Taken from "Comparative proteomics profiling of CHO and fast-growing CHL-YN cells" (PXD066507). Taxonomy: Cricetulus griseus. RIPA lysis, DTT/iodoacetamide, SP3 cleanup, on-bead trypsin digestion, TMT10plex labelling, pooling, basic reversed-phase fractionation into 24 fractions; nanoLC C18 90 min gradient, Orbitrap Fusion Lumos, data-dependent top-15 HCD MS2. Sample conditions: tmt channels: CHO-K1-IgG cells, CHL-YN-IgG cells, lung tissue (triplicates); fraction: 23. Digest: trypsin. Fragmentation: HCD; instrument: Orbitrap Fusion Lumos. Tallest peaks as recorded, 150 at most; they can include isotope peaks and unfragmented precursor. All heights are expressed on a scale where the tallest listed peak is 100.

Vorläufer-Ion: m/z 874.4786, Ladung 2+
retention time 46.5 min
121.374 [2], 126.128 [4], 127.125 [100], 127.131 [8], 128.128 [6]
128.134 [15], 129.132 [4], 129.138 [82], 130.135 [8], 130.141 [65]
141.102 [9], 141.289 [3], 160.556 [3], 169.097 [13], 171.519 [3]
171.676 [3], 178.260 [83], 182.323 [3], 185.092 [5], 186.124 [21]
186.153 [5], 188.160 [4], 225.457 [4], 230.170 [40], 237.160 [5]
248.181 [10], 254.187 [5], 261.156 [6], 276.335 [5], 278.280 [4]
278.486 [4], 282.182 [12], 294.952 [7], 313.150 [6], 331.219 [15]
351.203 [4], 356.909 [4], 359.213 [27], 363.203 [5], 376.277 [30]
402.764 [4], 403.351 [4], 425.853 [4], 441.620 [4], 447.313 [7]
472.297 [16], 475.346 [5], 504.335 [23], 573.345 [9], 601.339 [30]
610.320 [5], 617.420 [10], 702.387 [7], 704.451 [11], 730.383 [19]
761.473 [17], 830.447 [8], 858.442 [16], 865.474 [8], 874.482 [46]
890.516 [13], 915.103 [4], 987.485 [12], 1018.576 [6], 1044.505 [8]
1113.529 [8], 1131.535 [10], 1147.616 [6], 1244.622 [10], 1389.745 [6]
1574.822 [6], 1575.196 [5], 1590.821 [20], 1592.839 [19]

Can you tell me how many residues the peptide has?
Peptide length = 12 residues.

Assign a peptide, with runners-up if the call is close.
[TMT6plex]-ELEEQEGSLGAK[TMT6plex]
Est. probability: 99%
Lower-ranked matches: nothing close

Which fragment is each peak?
{"126.128": "reporter ion", "127.125": "reporter ion", "127.131": "reporter ion", "128.128": "reporter ion", "128.134": "reporter ion", "129.132": "reporter ion", "129.138": "reporter ion", "130.135": "reporter ion", "130.141": "reporter ion", "230.170": "intact tag", "331.219": "a_1+", "359.213": "b_1+", "376.277": "y_1+", "447.313": "y_2+", "472.297": "b_2+", "504.335": "y_3+", "573.345": "a_3+", "601.339": "b_3+", "617.420": "y_4+", "702.387": "a_4+", "704.451": "y_5+", "730.383": "b_4+", "761.473": "y_6+", "830.447": "a_5+", "858.442": "b_5+", "865.474": "prec-H2O++", "874.482": "prec++", "890.516": "y_7+", "987.485": "b_6+", "1018.576": "y_8+", "1044.505": "b_7+", "1113.529": "b_8-H2O+", "1131.535": "b_8+", "1147.616": "y_9+", "1244.622": "b_9+", "1389.745": "y_11+"}